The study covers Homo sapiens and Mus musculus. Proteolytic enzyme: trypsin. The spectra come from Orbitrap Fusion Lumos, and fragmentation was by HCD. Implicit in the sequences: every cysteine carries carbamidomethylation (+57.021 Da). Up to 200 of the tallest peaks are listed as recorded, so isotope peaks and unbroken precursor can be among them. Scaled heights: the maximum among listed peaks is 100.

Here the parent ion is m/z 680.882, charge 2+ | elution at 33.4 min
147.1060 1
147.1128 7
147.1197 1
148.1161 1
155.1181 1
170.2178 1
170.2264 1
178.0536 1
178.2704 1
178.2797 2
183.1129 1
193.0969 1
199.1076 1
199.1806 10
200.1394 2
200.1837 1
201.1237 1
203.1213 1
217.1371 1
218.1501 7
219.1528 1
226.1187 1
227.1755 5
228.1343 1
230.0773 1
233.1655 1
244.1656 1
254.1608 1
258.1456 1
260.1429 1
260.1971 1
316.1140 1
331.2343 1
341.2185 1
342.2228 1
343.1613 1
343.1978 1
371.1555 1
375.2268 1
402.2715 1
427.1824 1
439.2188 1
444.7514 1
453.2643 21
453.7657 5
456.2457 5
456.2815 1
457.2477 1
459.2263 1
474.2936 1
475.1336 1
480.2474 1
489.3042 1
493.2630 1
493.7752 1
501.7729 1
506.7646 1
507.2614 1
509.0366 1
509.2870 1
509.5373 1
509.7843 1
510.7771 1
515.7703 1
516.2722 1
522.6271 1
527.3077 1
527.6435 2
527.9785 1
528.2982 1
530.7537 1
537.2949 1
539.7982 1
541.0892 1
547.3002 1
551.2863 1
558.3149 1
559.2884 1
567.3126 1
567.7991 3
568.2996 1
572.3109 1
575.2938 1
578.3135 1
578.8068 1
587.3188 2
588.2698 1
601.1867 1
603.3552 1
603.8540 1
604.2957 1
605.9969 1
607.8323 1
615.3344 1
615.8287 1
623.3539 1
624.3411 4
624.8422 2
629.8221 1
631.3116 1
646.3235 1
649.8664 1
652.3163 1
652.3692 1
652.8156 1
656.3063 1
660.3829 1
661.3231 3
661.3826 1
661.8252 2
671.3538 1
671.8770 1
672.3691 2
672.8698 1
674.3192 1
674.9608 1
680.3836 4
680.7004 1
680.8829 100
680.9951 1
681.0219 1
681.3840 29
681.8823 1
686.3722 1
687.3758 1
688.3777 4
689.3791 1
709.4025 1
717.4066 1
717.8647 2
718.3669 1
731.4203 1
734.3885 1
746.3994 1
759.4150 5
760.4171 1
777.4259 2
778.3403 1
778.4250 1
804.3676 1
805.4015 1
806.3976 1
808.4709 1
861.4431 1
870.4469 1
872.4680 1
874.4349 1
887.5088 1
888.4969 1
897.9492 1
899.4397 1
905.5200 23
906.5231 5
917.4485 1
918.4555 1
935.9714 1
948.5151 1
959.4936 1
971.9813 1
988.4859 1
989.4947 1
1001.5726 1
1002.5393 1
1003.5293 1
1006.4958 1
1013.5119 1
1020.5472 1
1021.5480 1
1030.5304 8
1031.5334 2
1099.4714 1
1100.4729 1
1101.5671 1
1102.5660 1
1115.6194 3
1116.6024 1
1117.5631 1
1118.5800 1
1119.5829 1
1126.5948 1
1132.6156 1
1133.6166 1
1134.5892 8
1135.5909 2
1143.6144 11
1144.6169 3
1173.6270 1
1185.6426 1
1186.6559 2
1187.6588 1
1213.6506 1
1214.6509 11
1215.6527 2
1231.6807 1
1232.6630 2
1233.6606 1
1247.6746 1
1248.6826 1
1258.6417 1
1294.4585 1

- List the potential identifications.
  1. IINDPRYSALAK | 0.99

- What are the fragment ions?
  y(1) at 147.11, y(2) at 218.15, y(3) at 331.23, y(4) at 402.27, y(5) at 489.30, y(6) at 652.37, y(7) at 808.47, y(8) at 905.52, y(8)++ at 453.26, y(9) at 1020.55, y(9)++ at 510.78, y(10) at 1134.59, y(10)++ at 567.80, y(11) at 1247.67, y(11)++ at 624.34, b(2) at 227.18, b(3) at 341.22, b(4) at 456.25, b(6) at 709.40, b(7) at 872.47, b(8) at 959.49, b(8)++ at 480.25, b(9) at 1030.53, b(9)++ at 515.77, b(10) at 1143.61, b(10)++ at 572.31, b(11) at 1214.65, b(11)++ at 607.83, y(2)-H2O at 200.14, y(2)-NH3 at 201.12, y(8)-H2O at 887.51, y(8)-NH3 at 888.50, y(8)-NH3++ at 444.75, y(9)-H2O at 1002.54, y(9)-NH3 at 1003.53, y(9)-H2O++ at 501.77, y(10)-NH3 at 1117.56, y(10)-NH3++ at 559.29, y(11)-H2O++ at 615.33, y(11)-NH3++ at 615.83, b(4)-NH3 at 439.22, b(9)-NH3 at 1013.51, b(9)-H2O++ at 506.76, b(10)-NH3 at 1126.59, a(2) at 199.18, a(10) at 1115.62, a(11) at 1186.66, prec-H2O++ at 671.88, prec-NH3++ at 672.37, prec++ at 680.88, internal IN at 228.13, internal ND at 230.08, internal PR at 254.16, internal IND at 343.16, internal SALA at 343.20, internal PRYSA at 575.29, internal PRYSAL at 688.38, y(1) iso1 at 148.12, a(2) iso1 at 200.18, y(2) iso1 at 219.15, b(3) iso1 at 342.22, y(8)++ iso1 at 453.77, b(4) iso1 at 457.25, b(9)-H2O++ iso1 at 507.26, b(9)++ iso1 at 516.27, y(10)++ iso1 at 568.30, y(11)++ iso1 at 624.84, prec-NH3++ iso1 at 672.87, prec++ iso1 at 681.38, prec++ iso2 at 681.88, internal PRYSAL iso1 at 689.38, y(8) iso1 at 906.52, y(9) iso1 at 1021.55, b(9) iso1 at 1031.53, y(10) iso1 at 1135.59, b(10) iso1 at 1144.62, a(11) iso1 at 1187.66, b(11) iso1 at 1215.65, y(11) iso1 at 1248.68

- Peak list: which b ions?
  b2, b3, b4, b6, b7, b8, b9, b10 and b11.

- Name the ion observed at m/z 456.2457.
  Peak at m/z 456.2457, assigned b(4): the first 4 residues (IIND), charge 1+.

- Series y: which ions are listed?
  y1, y2, y3, y4, y5, y6, y7, y8, y9, y10 and y11.